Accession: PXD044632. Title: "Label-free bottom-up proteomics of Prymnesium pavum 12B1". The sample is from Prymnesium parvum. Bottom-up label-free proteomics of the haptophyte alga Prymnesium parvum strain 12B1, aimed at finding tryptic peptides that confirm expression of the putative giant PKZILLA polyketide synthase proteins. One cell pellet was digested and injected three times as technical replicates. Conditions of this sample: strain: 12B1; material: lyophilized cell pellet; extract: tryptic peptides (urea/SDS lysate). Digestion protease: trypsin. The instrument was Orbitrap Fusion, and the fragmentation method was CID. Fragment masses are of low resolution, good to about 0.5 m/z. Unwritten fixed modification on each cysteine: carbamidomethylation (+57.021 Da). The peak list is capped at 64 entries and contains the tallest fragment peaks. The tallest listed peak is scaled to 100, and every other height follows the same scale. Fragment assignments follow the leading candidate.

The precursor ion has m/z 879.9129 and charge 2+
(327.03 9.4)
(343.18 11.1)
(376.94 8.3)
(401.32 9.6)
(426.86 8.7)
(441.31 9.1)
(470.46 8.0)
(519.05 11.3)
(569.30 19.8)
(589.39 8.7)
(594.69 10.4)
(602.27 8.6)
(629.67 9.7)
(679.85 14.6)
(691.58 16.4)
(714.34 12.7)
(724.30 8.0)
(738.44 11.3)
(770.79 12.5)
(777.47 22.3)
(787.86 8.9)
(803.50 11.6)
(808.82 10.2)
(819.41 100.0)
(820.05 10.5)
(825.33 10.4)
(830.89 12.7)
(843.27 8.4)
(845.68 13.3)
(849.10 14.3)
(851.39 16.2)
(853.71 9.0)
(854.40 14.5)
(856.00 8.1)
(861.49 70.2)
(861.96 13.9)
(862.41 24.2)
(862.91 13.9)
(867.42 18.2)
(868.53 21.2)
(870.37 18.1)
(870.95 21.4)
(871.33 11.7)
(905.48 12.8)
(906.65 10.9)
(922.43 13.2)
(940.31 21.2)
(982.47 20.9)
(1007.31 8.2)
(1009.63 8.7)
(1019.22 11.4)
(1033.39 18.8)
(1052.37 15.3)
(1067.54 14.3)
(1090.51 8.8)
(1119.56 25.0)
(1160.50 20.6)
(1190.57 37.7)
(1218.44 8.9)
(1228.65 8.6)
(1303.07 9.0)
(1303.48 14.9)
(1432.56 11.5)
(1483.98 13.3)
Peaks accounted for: 867.42 y8, 982.47 y9 +D, 1119.56 y10 +H, 1190.57 y11 +A, 1303.48 y12 +L, 1432.56 y13 +E, 569.30 b6, 777.47 b8 +AH, 870.95 prec-H2O(2+)
Proposed peptide: AAAIELAHDDSFGNAEK
Probability: 0.99
Mods: none
Monoisotopic mass: 1757.8220 Da
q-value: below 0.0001
Species: Prymnesium parvum
Precursor neutral mass: 1757.811 Da
Order taken from the database: A1-I4, D10-K17